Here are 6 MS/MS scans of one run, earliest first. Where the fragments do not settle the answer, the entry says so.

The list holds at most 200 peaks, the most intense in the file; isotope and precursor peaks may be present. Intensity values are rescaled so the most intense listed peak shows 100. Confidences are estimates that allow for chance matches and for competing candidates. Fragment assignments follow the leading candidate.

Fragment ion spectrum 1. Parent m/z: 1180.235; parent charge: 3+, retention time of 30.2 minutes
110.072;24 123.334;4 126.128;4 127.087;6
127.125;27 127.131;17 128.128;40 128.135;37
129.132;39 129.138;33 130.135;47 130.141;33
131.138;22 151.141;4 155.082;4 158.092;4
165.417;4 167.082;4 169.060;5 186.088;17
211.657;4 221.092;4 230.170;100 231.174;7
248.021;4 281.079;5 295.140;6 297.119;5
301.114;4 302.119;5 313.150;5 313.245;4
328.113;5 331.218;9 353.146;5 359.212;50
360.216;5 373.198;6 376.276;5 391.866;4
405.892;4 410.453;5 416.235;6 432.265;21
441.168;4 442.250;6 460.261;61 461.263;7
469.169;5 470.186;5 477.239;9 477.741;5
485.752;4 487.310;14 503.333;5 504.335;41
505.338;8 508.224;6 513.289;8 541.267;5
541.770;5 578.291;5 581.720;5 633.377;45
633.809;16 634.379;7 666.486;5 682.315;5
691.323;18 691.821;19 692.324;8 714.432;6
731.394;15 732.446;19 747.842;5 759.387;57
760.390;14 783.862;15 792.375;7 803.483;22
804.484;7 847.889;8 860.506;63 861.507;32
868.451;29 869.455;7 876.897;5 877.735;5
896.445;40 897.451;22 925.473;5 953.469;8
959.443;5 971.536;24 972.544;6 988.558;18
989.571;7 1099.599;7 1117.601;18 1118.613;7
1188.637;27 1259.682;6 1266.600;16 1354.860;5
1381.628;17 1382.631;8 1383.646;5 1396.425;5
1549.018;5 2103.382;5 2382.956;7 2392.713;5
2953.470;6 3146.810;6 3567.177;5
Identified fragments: y2 +K[TMT6plex]Q = 504.34, y3 +E = 633.38, y4 +V = 732.45, y5 +A = 803.48, y6 +G = 860.51, y7 +Q = 988.56, y8 +E = 1117.60, y9 +A = 1188.64, y10 +A = 1259.68, b1 +[TMT6plex]-E = 359.21, b2 +T = 460.26, b4 +PW[Oxidation] = 759.39, b5 +H = 896.45, b6 +G = 953.47, b6^2+ = 477.24, b7^2+ +Q = 541.27, b9 +GQ = 1266.60, b9^2+ = 633.81, b10 +D = 1381.63, b10^2+ = 691.32, b12^2+ +QG = 783.86, b13^2+ +Q = 847.89, y2-NH3 = 487.31, y4-H2O = 714.43, y7-NH3 = 971.54, y8-H2O = 1099.60, b2-H2O = 442.25, b10-H2O^2+ = 682.32, b16-H2O^2+ = 959.44, a1 = 331.22, a2 = 432.27, a4 = 731.39, a5 = 868.45, a6 = 925.47, internal GP-CO = 127.09, internal GP = 155.08, internal GQ-CO = 158.09, internal GQ = 186.09, internal PSQ-H2O = 295.14, internal GQD = 301.11, internal PSQ = 313.15, immonium H = 110.07, tag ion = 230.17, reporter = 126.13, reporter = 127.13, reporter = 127.13, reporter = 128.13, reporter = 128.14, reporter = 129.13, reporter = 129.14, reporter = 130.14, reporter = 130.14, reporter = 131.14, tag ion M+1 = 231.17, b1 M+1 = 360.22, b2 M+1 = 461.26, b6^2+ M+1 = 477.74, y2 M+1 = 505.34, b7^2+ M+1 = 541.77, y3 M+1 = 634.38, b10^2+ M+1 = 691.82, b10^2+ M+2 = 692.32, b4 M+1 = 760.39, y5 M+1 = 804.48, y6 M+1 = 861.51, a5 M+1 = 869.46, b5 M+1 = 897.45, y7-NH3 M+1 = 972.54, y7 M+1 = 989.57, y8 M+1 = 1118.61, b10 M+1 = 1382.63, b10 M+2 = 1383.65
Candidate: [TMT6plex]-ETPW[Oxidation]HGQGQDQGQGPSQESAAEQGAVEK[TMT6plex]Q [low, 55%] / [TMT6plex]-ETP[Oxidation]WHGQGQDQGQGPSQESAAEQGAVEK[TMT6plex]Q [very low, 20%] / another sequence or form [very low, 25%]
Positional isomers that this scan does not fully resolve.

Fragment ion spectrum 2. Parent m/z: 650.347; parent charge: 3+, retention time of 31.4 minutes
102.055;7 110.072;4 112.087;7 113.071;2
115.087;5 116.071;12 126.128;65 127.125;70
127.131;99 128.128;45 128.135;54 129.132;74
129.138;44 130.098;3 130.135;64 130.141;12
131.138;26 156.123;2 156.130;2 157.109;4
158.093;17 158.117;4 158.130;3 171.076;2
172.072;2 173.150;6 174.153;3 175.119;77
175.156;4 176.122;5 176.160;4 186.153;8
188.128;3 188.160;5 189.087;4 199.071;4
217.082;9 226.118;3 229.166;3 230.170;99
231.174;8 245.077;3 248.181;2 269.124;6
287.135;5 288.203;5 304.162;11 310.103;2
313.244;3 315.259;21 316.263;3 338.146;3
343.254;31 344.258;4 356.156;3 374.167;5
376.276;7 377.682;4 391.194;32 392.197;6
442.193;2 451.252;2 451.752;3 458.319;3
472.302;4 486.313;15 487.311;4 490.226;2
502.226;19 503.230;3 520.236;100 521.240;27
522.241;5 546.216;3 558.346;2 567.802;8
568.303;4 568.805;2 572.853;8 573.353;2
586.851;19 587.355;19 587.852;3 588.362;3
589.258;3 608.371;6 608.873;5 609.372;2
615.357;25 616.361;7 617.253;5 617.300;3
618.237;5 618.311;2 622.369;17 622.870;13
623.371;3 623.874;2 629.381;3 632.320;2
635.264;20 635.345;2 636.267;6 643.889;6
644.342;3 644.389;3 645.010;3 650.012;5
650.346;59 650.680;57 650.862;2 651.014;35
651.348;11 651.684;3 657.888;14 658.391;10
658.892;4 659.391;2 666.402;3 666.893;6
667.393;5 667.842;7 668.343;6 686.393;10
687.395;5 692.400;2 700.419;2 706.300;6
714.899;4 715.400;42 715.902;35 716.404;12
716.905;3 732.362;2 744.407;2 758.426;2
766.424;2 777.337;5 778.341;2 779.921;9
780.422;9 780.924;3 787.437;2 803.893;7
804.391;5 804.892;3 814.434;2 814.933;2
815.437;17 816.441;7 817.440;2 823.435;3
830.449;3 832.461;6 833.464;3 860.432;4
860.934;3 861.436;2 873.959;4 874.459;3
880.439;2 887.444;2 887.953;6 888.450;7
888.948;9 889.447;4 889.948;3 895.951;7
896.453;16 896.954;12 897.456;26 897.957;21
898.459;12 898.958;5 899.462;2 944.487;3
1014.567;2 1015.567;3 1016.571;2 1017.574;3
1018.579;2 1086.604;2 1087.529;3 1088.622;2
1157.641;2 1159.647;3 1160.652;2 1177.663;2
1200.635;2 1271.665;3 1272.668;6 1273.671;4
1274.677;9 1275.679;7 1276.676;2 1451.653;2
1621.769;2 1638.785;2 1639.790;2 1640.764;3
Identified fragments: y1 +R = 175.12, y2 +E = 304.16, y3 +S = 391.19, y4 +E = 520.24, y5 +D = 635.26, y6 +A = 706.30, y7 +A = 777.34, y8^2+ +K[TMT6plex] = 567.80, y9^2+ +E = 632.32, y10^2+ +A = 667.84, y11^2+ +E = 732.36, y12^2+ +E[Methyl] = 803.89, b1 +[TMT6plex]-L = 343.25, b2 +E[Methyl] = 486.31, b3 +E = 615.36, b4 +A = 686.39, b5 +E = 815.44, b6^2+ +K[TMT6plex] = 586.85, b7^2+ +A = 622.37, b8^2+ +A = 657.89, b9^2+ +D = 715.40, b10^2+ +E = 779.92, b11^2+ +S = 823.44, b12^2+ +E = 887.95, y1-H2O = 157.11, y1-NH3 = 158.09, y2-NH3 = 287.14, y3-NH3 = 374.17, y4-H2O = 502.23, y5-H2O = 617.25, y5-NH3 = 618.24, b11-H2O^2+ = 814.43, a1 = 315.26, a2 = 458.32, a5 = 787.44, prec-H2O^3+ = 644.34, prec^3+ = 650.35, internal ES-CO = 189.09, internal ES-H2O = 199.07, internal ES = 217.08, internal DE = 245.08, internal EK[TMT6plex] = 487.31, internal AEK[TMT6plex] = 558.35, internal AEK[TMT6plex]A = 629.38, immonium E = 102.06, immonium R-NH3 = 112.09, tag ion = 230.17, reporter = 126.13, reporter = 127.13, reporter = 127.13, reporter = 128.13, reporter = 128.14, reporter = 129.13, reporter = 129.14, reporter = 130.14, reporter = 130.14, reporter = 131.14, y1 M+1 = 176.12, tag ion M+1 = 231.17, a1 M+1 = 316.26, b1 M+1 = 344.26, y3 M+1 = 392.20, y4-H2O M+1 = 503.23, y4 M+1 = 521.24, y4 M+2 = 522.24, y8^2+ M+1 = 568.30, y8^2+ M+2 = 568.81, b6^2+ M+1 = 587.36, b6^2+ M+2 = 587.85, b3 M+1 = 616.36, b7^2+ M+1 = 622.87, b7^2+ M+2 = 623.37, b7^2+ M+3 = 623.87, y5 M+1 = 636.27, prec^3+ M+1 = 650.68, prec^3+ M+2 = 651.01, prec^3+ M+3 = 651.35, b8^2+ M+1 = 658.39, b8^2+ M+2 = 658.89, b8^2+ M+3 = 659.39, y10^2+ M+1 = 668.34, b4 M+1 = 687.40, b9^2+ M+1 = 715.90, b9^2+ M+2 = 716.40, b9^2+ M+3 = 716.91, y7 M+1 = 778.34, b10^2+ M+1 = 780.42, b10^2+ M+2 = 780.92, y12^2+ M+1 = 804.39, y12^2+ M+2 = 804.89, b11-H2O^2+ M+1 = 814.93, b5 M+1 = 816.44, b5 M+2 = 817.44, b12^2+ M+1 = 888.45, b12^2+ M+2 = 888.95, b12^2+ M+3 = 889.45
Candidate: [TMT6plex]-LE[Methyl]EAEK[TMT6plex]AADESER [moderate, 80%] / [TMT6plex]-LEE[Methyl]AEK[TMT6plex]AADESER [very low, 10%]
Positional isomers that this scan does not fully resolve.

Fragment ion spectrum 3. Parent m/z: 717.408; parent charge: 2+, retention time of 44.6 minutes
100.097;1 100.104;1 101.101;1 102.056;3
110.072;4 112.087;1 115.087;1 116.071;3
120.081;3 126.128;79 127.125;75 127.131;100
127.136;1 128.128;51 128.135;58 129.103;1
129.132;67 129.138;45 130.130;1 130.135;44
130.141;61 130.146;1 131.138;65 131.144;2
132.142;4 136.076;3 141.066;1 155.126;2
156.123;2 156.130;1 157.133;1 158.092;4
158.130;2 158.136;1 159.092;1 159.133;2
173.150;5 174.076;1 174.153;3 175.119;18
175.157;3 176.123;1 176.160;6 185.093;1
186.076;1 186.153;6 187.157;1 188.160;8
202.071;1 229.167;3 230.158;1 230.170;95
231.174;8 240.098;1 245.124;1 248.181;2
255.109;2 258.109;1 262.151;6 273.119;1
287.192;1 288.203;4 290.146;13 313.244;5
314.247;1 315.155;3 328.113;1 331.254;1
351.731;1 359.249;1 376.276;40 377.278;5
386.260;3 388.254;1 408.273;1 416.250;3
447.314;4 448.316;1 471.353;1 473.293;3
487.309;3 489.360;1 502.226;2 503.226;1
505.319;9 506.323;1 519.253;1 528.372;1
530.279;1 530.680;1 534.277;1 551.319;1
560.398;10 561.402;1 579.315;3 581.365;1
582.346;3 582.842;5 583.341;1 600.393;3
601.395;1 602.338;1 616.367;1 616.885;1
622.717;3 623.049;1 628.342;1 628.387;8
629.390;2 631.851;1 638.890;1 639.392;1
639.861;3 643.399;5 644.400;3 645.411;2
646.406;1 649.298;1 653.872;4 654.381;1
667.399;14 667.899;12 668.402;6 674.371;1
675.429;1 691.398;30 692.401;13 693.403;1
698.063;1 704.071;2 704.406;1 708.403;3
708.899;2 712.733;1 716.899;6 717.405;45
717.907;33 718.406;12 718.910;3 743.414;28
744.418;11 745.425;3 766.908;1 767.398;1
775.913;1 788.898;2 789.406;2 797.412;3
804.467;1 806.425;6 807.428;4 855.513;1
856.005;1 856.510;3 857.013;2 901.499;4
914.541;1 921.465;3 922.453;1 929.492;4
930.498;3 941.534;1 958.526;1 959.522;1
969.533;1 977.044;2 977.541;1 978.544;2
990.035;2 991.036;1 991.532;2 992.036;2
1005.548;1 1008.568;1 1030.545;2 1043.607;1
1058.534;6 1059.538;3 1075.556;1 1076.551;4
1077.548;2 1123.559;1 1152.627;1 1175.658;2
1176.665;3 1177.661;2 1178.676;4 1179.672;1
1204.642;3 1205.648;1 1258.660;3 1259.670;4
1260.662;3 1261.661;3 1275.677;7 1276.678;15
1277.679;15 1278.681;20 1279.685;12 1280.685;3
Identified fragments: y1 +K[TMT6plex] = 376.28, y2 +E = 505.32, y3 +W = 691.40, y4 +D = 806.43, b1 +[TMT6plex]-G = 287.19, b3 +LK[Succinyl] = 628.39, b4 +D = 743.41, b5 +W = 929.49, b6 +E = 1058.53, y1-NH3 = 359.25, y2-H2O = 487.31, y3-NH3 = 674.37, a3 = 600.39, a5 = 901.50, a6 = 1030.55, prec-H2O^2+ = 708.40, prec^2+ = 717.41, immonium E = 102.06, immonium W = 159.09, tag ion = 230.17, reporter = 126.13, reporter = 127.13, reporter = 127.13, reporter = 127.14, reporter = 128.13, reporter = 128.14, reporter = 129.13, reporter = 129.14, reporter = 130.13, reporter = 130.14, reporter = 130.14, reporter = 130.15, reporter = 131.14, reporter = 131.14, reporter M+1 = 132.14, tag ion M+1 = 231.17, y1 M+1 = 377.28, y2 M+1 = 506.32, a3 M+1 = 601.40, b3 M+1 = 629.39, y3 M+1 = 692.40, y3 M+2 = 693.40, prec-H2O^2+ M+1 = 708.90, prec^2+ M+1 = 717.91, prec^2+ M+2 = 718.41, prec^2+ M+3 = 718.91, b4 M+1 = 744.42, b4 M+2 = 745.43, y4 M+1 = 807.43, b5 M+1 = 930.50, b6 M+1 = 1059.54
Candidate: [TMT6plex]-GLK[Succinyl]DWEK[TMT6plex] [high, 90%]

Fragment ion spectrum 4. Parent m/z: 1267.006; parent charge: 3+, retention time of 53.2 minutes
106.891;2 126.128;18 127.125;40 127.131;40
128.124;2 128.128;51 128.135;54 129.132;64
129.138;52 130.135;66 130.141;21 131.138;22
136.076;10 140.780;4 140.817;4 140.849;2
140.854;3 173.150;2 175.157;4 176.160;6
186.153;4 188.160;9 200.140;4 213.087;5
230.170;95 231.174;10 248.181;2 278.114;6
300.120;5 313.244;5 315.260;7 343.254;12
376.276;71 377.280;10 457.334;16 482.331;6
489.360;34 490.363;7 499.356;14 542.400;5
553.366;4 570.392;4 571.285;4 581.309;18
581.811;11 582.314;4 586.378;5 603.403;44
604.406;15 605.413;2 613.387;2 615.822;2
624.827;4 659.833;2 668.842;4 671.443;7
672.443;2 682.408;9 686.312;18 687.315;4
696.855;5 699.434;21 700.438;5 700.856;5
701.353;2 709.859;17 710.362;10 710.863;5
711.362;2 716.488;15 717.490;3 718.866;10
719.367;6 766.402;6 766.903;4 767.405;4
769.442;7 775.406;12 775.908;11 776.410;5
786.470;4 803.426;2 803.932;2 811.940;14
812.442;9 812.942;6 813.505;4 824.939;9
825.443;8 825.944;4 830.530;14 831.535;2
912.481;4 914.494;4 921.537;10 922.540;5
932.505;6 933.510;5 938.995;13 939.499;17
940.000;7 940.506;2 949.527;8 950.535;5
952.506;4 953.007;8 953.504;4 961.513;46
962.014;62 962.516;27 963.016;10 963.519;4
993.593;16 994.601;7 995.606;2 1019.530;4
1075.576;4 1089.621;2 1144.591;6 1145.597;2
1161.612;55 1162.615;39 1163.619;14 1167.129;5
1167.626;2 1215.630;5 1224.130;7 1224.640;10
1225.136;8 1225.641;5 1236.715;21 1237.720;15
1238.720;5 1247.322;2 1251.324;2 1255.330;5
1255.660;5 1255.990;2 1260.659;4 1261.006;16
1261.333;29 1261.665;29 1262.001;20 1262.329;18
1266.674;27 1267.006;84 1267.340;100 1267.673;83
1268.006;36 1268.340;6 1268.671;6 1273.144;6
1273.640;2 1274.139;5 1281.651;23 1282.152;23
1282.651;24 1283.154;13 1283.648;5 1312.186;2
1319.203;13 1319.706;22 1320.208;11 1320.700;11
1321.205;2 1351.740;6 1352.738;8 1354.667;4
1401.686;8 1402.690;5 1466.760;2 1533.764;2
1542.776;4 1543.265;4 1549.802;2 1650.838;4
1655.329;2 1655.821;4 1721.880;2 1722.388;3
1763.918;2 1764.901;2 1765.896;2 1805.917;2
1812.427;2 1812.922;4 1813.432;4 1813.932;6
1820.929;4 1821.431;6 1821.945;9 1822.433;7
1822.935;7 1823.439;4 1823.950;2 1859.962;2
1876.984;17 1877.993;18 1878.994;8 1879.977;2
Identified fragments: y1 +K[TMT6plex] = 376.28, y2 +L = 489.36, y3 +N = 603.40, y4 +I = 716.49, y5 +N = 830.53, y6 +Y = 993.59, y9 +SGV = 1236.72, y10 +D = 1351.74, y11 +D = 1466.76, y12^2+ +R = 811.94, y15^2+ +VAE = 961.51, y17^2+ +ID = 1075.58, y22^2+ = 1319.20, b1 +[TMT6plex]-I = 343.25, b2 +R = 499.36, b3 +A = 570.39, b4 +E = 699.43, b5 +S = 786.47, b6 +Y = 949.53, b8 +PD = 1161.61, b8^2+ = 581.31, b9^2+ +S = 624.83, b11^2+ +ST = 718.87, b12 +L = 1549.80, b12^2+ = 775.41, b13^2+ +V = 824.94, b15 +ID = 1876.98, b15^2+ = 939.00, b20^2+ = 1224.13, b21^2+ +D = 1281.65, b28^2+ = 1655.33, y3-NH3 = 586.38, y5-NH3 = 813.51, y12-NH3^2+ = 803.43, y14-NH3 = 1805.92, y15-H2O^2+ = 952.51, y15-NH3^2+ = 953.01, b2-NH3 = 482.33, b3-NH3 = 553.37, b4-NH3 = 682.41, b5-NH3 = 769.44, b6-NH3 = 932.51, b8-NH3 = 1144.59, b9-H2O^2+ = 615.82, b10-NH3^2+ = 659.83, b11-H2O^2+ = 709.86, b12-H2O^2+ = 766.40, b15-NH3 = 1859.96, b20-NH3^2+ = 1215.63, b21-NH3^2+ = 1273.14, a1 = 315.26, a3 = 542.40, a4 = 671.44, a6 = 921.54, prec-H2O^3+ = 1260.66, prec-NH3^3+ = 1261.01, prec^3+ = 1266.67, internal PD = 213.09, internal YN = 278.11, internal PDS = 300.12, immonium Y = 136.08, tag ion = 230.17, reporter = 126.13, reporter = 127.13, reporter = 127.13, reporter = 128.12, reporter = 128.13, reporter = 128.14, reporter = 129.13, reporter = 129.14, reporter = 130.14, reporter = 130.14, reporter = 131.14, tag ion M+1 = 231.17, y1 M+1 = 377.28, y2 M+1 = 490.36, b8^2+ M+1 = 581.81, b8^2+ M+2 = 582.31, y3 M+1 = 604.41, y3 M+2 = 605.41, a4 M+1 = 672.44, b4 M+1 = 700.44, b11-H2O^2+ M+1 = 710.36, b11-H2O^2+ M+2 = 710.86, b11-H2O^2+ M+3 = 711.36, y4 M+1 = 717.49, b11^2+ M+1 = 719.37, b12-H2O^2+ M+1 = 766.90, b12-H2O^2+ M+2 = 767.41, b12^2+ M+1 = 775.91, b12^2+ M+2 = 776.41, y12-NH3^2+ M+1 = 803.93, y12^2+ M+1 = 812.44, y12^2+ M+2 = 812.94, b13^2+ M+1 = 825.44, b13^2+ M+2 = 825.94, y5 M+1 = 831.54, a6 M+1 = 922.54, b6-NH3 M+1 = 933.51, b15^2+ M+1 = 939.50, b15^2+ M+2 = 940.00, b15^2+ M+3 = 940.51, b6 M+1 = 950.54, y15-NH3^2+ M+1 = 953.50, y15^2+ M+1 = 962.01, y15^2+ M+2 = 962.52, y15^2+ M+3 = 963.02, y6 M+1 = 994.60, y6 M+2 = 995.61, b8-NH3 M+1 = 1145.60, b8 M+1 = 1162.62, b8 M+2 = 1163.62, b20^2+ M+1 = 1224.64, b20^2+ M+2 = 1225.14, b20^2+ M+3 = 1225.64, y9 M+1 = 1237.72, y9 M+2 = 1238.72, prec-NH3^3+ M+1 = 1261.33, prec-NH3^3+ M+2 = 1261.67, prec-NH3^3+ M+3 = 1262.00, prec^3+ M+1 = 1267.01, prec^3+ M+2 = 1267.34, prec^3+ M+3 = 1267.67, b21-NH3^2+ M+1 = 1273.64, b21-NH3^2+ M+2 = 1274.14, b21^2+ M+1 = 1282.15, b21^2+ M+2 = 1282.65, b21^2+ M+3 = 1283.15, y22^2+ M+1 = 1319.71, y22^2+ M+2 = 1320.21, y22^2+ M+3 = 1320.70, y10 M+1 = 1352.74, b28^2+ M+1 = 1655.82, b15 M+1 = 1877.99, b15 M+2 = 1878.99
Candidate: [TMT6plex]-IRAESYPDSSTLVIDVAERDDSGVYNINLK[TMT6plex] with an M+1 precursor [very high, 99%]

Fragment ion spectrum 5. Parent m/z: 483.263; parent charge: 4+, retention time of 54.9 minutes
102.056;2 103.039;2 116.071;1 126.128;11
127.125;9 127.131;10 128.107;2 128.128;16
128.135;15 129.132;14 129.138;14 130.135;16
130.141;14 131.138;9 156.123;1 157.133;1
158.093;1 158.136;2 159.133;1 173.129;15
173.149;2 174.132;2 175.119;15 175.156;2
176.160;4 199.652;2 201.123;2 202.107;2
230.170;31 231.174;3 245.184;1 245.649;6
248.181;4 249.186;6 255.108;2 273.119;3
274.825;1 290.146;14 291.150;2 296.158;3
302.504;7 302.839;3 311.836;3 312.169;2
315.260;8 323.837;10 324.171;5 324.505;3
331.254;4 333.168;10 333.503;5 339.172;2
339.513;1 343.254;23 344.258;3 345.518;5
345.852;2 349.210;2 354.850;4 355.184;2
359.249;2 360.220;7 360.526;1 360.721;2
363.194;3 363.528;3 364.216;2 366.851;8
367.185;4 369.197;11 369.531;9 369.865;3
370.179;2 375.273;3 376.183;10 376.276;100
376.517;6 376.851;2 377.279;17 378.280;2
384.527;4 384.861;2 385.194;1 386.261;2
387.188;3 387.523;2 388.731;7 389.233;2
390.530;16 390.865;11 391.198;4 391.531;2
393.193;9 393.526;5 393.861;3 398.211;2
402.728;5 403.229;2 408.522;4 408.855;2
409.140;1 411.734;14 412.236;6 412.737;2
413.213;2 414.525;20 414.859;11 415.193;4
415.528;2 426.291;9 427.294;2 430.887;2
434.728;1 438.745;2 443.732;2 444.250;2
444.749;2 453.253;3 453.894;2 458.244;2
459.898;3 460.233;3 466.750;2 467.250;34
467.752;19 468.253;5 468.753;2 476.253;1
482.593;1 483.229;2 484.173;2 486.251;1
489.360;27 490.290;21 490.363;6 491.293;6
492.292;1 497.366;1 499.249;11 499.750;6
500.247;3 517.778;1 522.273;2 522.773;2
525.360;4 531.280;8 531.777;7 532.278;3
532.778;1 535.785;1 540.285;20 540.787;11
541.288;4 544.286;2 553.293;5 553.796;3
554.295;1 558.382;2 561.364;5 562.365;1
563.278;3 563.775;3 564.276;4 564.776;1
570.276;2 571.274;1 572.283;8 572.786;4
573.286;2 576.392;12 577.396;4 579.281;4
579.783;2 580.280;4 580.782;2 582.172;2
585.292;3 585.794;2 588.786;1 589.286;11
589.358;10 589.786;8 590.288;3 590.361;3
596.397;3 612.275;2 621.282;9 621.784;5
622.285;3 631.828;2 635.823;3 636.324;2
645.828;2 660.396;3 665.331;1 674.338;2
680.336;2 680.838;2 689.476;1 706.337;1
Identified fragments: y1 +K[TMT6plex] = 376.28, y2 +I = 489.36, y2^2+ = 245.18, y3 +S = 576.39, y4 +L = 689.48, y6^2+ +ED[Cation:Ca] = 486.25, y8^2+ +GE = 579.28, y9^2+ +L = 635.82, b1 +[TMT6plex]-I = 343.25, b2 +M[Oxidation] = 490.29, b3 +V = 589.36, b4 +A = 660.40, y1-NH3 = 359.25, y3-H2O = 558.38, y5-NH3^2+ = 413.21, y8-H2O^2+ = 570.28, b2-CH4SO = 426.29, b3-CH4SO = 525.36, b4-CH4SO = 596.40, a1 = 315.26, a3 = 561.36, immonium E = 102.06, tag ion = 230.17, reporter = 126.13, reporter = 127.13, reporter = 127.13, reporter = 128.13, reporter = 128.14, reporter = 129.13, reporter = 129.14, reporter = 130.14, reporter = 130.14, reporter = 131.14, tag ion M+1 = 231.17, b1 M+1 = 344.26, y1 M+1 = 377.28, y1 M+2 = 378.28, b2-CH4SO M+1 = 427.29, y2 M+1 = 490.36, b2 M+1 = 491.29, a3 M+1 = 562.37, y3 M+1 = 577.40, y8^2+ M+1 = 579.78, b3 M+1 = 590.36, y9^2+ M+1 = 636.32
Candidate: [TMT6plex]-IM[Oxidation]VALGEEDLSIK[TMT6plex] with a calcium ion in place of two protons (+37.947 Da) (unlocalised) [high, 90%]

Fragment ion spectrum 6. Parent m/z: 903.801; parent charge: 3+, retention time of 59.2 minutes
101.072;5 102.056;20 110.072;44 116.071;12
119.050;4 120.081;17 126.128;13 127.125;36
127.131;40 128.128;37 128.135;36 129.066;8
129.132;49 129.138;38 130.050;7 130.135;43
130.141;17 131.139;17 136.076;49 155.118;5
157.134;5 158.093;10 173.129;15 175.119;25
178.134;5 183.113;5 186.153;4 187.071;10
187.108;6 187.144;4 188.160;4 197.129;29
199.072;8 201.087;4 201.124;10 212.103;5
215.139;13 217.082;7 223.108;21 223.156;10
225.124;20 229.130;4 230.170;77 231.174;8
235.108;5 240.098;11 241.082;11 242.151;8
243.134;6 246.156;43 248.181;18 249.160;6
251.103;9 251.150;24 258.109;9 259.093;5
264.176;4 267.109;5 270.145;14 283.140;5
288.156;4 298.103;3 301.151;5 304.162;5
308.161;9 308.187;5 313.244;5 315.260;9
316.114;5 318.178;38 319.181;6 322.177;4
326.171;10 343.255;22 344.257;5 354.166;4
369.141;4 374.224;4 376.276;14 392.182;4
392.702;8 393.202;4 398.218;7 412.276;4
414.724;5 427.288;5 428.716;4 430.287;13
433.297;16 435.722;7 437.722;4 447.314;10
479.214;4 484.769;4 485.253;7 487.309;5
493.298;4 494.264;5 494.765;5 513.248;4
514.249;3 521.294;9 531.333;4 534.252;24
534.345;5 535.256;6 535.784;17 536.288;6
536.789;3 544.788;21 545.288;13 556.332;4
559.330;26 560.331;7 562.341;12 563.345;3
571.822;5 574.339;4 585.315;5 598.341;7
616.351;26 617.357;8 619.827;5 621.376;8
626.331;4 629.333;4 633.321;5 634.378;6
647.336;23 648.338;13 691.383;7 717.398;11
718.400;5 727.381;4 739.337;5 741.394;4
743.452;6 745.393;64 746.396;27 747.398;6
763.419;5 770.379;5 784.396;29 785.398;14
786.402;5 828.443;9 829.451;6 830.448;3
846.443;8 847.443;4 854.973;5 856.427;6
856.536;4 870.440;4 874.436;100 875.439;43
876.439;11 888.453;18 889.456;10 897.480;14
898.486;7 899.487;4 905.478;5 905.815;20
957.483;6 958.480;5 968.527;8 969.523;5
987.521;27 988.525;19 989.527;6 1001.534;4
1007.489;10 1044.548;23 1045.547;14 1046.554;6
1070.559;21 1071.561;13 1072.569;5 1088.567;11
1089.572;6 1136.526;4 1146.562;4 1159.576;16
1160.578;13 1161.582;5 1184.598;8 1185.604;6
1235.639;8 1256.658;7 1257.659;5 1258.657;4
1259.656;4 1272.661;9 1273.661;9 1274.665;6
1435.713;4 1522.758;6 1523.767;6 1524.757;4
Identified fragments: y1 +R = 175.12, y2 +E[Methyl] = 318.18, y4 +SE = 534.25, y5 +L = 647.34, y6 +H = 784.40, y6^2+ = 392.70, y7 +L = 897.48, y8 +F = 1044.55, y9 +D = 1159.58, y10 +I = 1272.66, y11 +Y = 1435.71, y12 +S = 1522.76, b1 +[TMT6plex]-I = 343.26, b2 +S = 430.29, b3 +E = 559.33, b4 +G = 616.35, b5 +E = 745.39, b6 +E = 874.44, b7 +L = 987.52, b8 +T = 1088.57, y1-NH3 = 158.09, y2-NH3 = 301.15, b2-H2O = 412.28, b4-H2O = 598.34, b5-H2O = 727.38, b6-H2O = 856.43, b8-H2O = 1070.56, b10-H2O = 1256.66, a1 = 315.26, a3 = 531.33, a5 = 717.40, a6 = 846.44, internal TV-CO = 173.13, internal TV-H2O = 183.11, internal EG = 187.07, internal VS = 187.11, internal LT-CO = 187.14, internal LT-H2O = 197.13, internal SE-H2O = 199.07, internal TV = 201.12, internal LT = 215.14, internal SE = 217.08, internal SY-CO = 223.11, internal LH-CO = 223.16, internal EL-H2O = 225.12, internal EE-H2O = 241.08, internal EL = 243.13, internal SY = 251.10, internal LH = 251.15, internal EE = 259.09, internal TVS-H2O = 270.15, internal TVS = 288.16, internal EGE-H2O = 298.10, internal EGE = 316.11, internal YID = 392.18, internal FLH = 398.22, internal SYID = 479.21, internal DFLH = 513.25, immonium E = 102.06, immonium H = 110.07, immonium F = 120.08, immonium Y = 136.08, tag ion = 230.17, reporter = 126.13, reporter = 127.13, reporter = 127.13, reporter = 128.13, reporter = 128.14, reporter = 129.13, reporter = 129.14, reporter = 130.14, reporter = 130.14, reporter = 131.14, tag ion M+1 = 231.17, y2 M+1 = 319.18, b1 M+1 = 344.26, y6^2+ M+1 = 393.20, y4 M+1 = 535.26, b3 M+1 = 560.33, b4 M+1 = 617.36, y5 M+1 = 648.34, a5 M+1 = 718.40, b5 M+1 = 746.40, b5 M+2 = 747.40, y6 M+1 = 785.40, y6 M+2 = 786.40, a6 M+1 = 847.44, b6 M+1 = 875.44, b6 M+2 = 876.44, y7 M+1 = 898.49, y7 M+2 = 899.49, b7 M+1 = 988.53, b7 M+2 = 989.53, y8 M+1 = 1045.55, y8 M+2 = 1046.55, b8-H2O M+1 = 1071.56, b8-H2O M+2 = 1072.57, b8 M+1 = 1089.57, y9 M+1 = 1160.58, y9 M+2 = 1161.58, b10-H2O M+1 = 1257.66, b10-H2O M+2 = 1258.66, b10-H2O M+3 = 1259.66, y10 M+1 = 1273.66, y10 M+2 = 1274.67, y12 M+1 = 1523.77
Candidate: [TMT6plex]-ISEGEELTVSYIDFLHLSEE[Methyl]R [moderate, 80%] / [TMT6plex]-ISEGEELTVSYIDFLHLSE[Methyl]ER [very low, 10%]
Positional isomers that this scan does not fully resolve.

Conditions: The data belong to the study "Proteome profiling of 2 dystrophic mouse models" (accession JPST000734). Sample from Mus musculus. Proteome profiling of tibialis anterior muscle from wild-type C57BL/6 mice and two dystrophin-deficient Duchenne muscular dystrophy models (mdx and mdx52) at three ages, with three mice per group. Each age was analysed as one TMT10 set containing all three genotypes, then fractionated by peptide isoelectric focusing. Sample details: strain: C57BL/6 background; material: tibialis anterior muscle; health: mixed: healthy and Duchenne muscular dystrophy models; time: 16 weeks of age; multiplexed genotypes: wild type, mdx, mdx52 (3 mice each); fraction: IEF fraction 29. The protease used was trypsin. Acquired on Q Exactive with HCD.